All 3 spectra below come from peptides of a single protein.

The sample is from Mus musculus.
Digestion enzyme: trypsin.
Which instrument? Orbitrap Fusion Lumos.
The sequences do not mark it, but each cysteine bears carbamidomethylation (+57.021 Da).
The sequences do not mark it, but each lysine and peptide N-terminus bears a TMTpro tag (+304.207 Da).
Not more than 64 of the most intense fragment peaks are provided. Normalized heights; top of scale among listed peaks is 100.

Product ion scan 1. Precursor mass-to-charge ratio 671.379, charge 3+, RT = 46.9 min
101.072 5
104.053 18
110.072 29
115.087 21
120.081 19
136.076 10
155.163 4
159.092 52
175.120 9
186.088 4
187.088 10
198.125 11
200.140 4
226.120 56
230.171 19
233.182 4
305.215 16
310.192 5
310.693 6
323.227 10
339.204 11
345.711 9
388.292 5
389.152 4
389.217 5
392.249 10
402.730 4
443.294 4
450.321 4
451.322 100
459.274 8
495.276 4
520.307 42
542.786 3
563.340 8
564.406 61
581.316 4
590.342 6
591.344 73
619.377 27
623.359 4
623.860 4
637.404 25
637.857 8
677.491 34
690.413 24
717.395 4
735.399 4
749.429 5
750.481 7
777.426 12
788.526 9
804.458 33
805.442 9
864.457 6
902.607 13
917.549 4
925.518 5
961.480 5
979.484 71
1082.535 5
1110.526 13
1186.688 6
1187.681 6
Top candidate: SQAWSDMPQIIK
Confidence: 0.99
Fragment assignments:
mz,ion
101.072,Q immonium
104.053,M immonium
159.092,W immonium
198.125,int PQ-CO
226.120,int PQ
305.215,tag ion
339.204,int PQI
392.249,b1
443.294,y5-NH3²⁺
451.322,y1
520.307,b2
564.406,y2
591.344,b3
677.491,y3
749.429,a4
777.426,b4
788.526,y4-NH3
864.457,b5
902.607,y5
961.480,b6-H2O
979.484,b6
1082.535,a7
1110.526,b7
Likely co-fragmented peptide: TNVANLSDAALWK [z=3] - b3 619.377, y2 637.404, b4 690.413, y3 750.481, b5 804.458

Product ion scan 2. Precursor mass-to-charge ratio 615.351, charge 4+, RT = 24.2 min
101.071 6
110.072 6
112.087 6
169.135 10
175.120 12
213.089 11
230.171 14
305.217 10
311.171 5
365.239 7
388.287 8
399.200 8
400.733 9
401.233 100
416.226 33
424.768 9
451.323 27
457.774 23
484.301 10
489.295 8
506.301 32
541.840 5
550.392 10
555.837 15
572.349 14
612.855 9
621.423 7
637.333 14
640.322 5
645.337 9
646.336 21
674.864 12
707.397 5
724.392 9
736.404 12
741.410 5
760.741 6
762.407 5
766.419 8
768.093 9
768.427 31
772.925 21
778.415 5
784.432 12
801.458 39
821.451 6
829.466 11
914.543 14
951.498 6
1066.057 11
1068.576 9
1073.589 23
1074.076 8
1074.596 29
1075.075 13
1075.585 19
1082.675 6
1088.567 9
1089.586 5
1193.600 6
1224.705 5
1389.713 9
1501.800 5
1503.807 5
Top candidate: RGAPDLPVNQEEKPGSR
Confidence: 0.99
Fragment assignments:
mz,ion
101.071,Q immonium
112.087,R-NH3 immonium
175.120,y1
213.089,int PD
305.217,tag ion
311.171,int PVN
399.200,y4-NH3
401.233,b5²⁺
416.226,y4
424.768,y5²⁺
457.774,b6²⁺
489.295,y6²⁺
506.301,b7²⁺
555.837,b8²⁺
572.349,b3-NH3
612.855,b9²⁺
674.864,y9²⁺
724.392,y10²⁺
741.410,b11²⁺
772.925,y11²⁺
784.432,b5-NH3
801.458,b5
829.466,y12²⁺
914.543,b6
1089.586,y7-NH3
1224.705,b9

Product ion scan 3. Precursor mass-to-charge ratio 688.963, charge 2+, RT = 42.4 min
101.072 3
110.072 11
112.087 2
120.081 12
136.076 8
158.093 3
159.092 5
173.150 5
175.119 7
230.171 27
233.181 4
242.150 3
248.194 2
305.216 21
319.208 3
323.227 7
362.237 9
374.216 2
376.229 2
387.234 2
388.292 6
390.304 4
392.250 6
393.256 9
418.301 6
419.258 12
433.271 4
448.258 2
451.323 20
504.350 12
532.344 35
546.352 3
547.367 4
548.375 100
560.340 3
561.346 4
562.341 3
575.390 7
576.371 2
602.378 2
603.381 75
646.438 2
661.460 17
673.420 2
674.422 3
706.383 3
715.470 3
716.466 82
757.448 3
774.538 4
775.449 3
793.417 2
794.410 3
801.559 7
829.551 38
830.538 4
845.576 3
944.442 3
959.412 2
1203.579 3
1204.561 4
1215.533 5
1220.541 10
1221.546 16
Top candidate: GGLALLPK
Confidence: 0.99
Fragment assignments:
mz,ion
242.150,int GLA
305.216,tag ion
362.237,b1
419.258,b2
451.323,y1
504.350,a3
532.344,b3
548.375,y2
575.390,a4
603.381,b4
661.460,y3
716.466,b5
774.538,y4
801.559,a6
829.551,b6
845.576,y5

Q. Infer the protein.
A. Capping protein inhibiting regulator of actin like (Cracdl, E9Q3M9).

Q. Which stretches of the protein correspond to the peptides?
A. GGLALLPK (926-933), RGAPDLPVNQEEKPGSR (1048-1064), SQAWSDMPQIIK (1164-1175).

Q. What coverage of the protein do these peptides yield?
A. Sequence coverage is 3% (37 of 1175 residues).